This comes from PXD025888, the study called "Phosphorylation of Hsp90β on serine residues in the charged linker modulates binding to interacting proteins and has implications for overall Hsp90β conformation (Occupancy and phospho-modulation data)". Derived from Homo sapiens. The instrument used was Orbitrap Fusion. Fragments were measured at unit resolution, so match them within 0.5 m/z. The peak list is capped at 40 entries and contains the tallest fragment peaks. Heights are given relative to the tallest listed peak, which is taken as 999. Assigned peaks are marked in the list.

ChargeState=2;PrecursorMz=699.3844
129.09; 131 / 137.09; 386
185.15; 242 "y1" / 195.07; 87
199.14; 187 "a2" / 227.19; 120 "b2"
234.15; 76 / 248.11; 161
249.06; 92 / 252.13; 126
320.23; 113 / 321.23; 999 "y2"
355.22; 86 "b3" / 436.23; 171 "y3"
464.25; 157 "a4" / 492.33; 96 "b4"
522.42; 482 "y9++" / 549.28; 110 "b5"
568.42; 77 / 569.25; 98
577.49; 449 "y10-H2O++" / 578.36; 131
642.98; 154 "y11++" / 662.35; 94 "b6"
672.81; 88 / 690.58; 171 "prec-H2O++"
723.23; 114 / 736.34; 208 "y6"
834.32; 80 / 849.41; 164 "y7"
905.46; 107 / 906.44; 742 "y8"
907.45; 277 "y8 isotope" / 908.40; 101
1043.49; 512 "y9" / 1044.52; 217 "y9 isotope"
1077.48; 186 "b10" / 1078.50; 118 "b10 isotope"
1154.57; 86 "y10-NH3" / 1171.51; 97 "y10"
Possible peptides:
* LLQHGINADDK(+8)R(+10) (99%)
Modifications: a heavy SILAC label on K11 and a heavy SILAC label on R12
Elemental formula: C46[13C]12H98N14[15N]6O19
Error: +0.0 ppm
Bond coverage: 9 of 11
Protein match: Importin-9 (IPO9, Q96P70)
Protein positions: 866-877
Organism: Homo sapiens
Neutral mass: 1396.754 Da
Residues whose order the peaks leave open: N7-D9